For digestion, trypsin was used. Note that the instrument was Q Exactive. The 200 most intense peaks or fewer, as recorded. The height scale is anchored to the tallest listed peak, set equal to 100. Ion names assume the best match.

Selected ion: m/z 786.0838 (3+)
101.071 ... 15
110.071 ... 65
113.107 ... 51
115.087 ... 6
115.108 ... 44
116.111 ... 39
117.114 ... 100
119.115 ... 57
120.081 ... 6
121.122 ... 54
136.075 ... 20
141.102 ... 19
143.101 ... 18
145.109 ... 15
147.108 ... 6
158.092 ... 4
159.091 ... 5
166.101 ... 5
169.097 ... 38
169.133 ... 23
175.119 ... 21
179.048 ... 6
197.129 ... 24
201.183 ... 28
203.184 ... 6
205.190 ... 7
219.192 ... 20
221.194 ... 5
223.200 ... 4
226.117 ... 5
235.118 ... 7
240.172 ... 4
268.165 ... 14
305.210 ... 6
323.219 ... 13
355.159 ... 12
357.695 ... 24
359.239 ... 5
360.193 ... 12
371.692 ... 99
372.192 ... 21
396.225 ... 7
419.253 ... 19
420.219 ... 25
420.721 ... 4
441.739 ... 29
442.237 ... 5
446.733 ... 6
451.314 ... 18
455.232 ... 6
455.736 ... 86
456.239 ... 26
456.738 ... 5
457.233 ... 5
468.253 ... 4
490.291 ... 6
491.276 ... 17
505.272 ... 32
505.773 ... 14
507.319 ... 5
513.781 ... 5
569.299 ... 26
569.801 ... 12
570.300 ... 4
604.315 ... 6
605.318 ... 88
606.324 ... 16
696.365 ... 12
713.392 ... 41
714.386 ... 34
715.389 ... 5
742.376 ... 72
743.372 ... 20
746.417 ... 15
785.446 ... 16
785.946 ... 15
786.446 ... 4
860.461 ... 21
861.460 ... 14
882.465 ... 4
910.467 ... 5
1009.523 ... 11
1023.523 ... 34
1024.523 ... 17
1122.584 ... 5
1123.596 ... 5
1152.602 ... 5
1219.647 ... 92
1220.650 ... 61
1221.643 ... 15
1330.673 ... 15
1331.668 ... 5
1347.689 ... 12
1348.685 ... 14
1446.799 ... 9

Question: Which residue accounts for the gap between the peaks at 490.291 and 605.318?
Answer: Here the gap is 115.027, a match for aspartate (D) with its residue mass of 115.027.

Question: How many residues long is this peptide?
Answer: The peptide has 18 residues.

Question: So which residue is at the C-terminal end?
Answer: It is arginine (R).

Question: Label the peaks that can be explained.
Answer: y1 +R 175.119 | y3 +LA 359.239 | y6 +PQE 713.392 | y7 +F 860.461 | y8 +Y 1023.523 | y9 +V 1122.584 | y10 +P 1219.647 | b1 +[iTRAQ8plex]-N 419.253 | b2 +A 490.291 | b3 +D 605.318 | b4 +H 742.376 | b4^2 371.692 | b5^2 +P 420.219 | b6 +A 910.467 | b6^2 455.736 | b7^2 +V 505.272 | b8^2 +Q 569.299 | y1-17 158.092 | y6-17 696.365 | y11-17 1330.673 | b6-18^2 446.733 | a4 714.386 | a6 882.465 | internal-PA-28 141.102 | internal-PA 169.097 | internal-PV-28 169.133 | internal-PV 197.129 | internal-QP 226.117 | internal-HP 235.118 | internal-PAV 268.165 | internal-PQE 355.159 | internal-PVY 360.193 | internal-PAVQ 396.225 | internal-PVYFP 604.315 | imm Q 101.071 | imm H 110.071 | imm Y 136.075 | whole tag 305.210 | reporter 113.107 | reporter 115.108 | reporter 116.111 | reporter 117.114 | reporter 119.115 | reporter 121.122 | b4^2 isotope 372.192 | b5^2 isotope 420.721 | b6^2 isotope 456.239 | b6^2 2nd isotope 456.738 | b7^2 isotope 505.773 | b8^2 isotope 569.801 | b8^2 2nd isotope 570.300 | b3 isotope 606.324 | a4 isotope 715.389 | y7 isotope 861.460 | y8 isotope 1024.523 | y9 isotope 1123.596 | y10 isotope 1220.650 | y10 2nd isotope 1221.643 | y11-17 isotope 1331.668

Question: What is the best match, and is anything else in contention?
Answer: [iTRAQ8plex]-NADHPAVQPVYFPQELAR (near certain, 99%)

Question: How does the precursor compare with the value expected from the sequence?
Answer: Since the calculated m/z is 786.0832, the error works out to +0.7 ppm.

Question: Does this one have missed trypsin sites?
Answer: Missed cleavages: none.

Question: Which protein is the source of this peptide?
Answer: Heme oxygenase (HO-1, A0A411PND6), residues 71 to 88.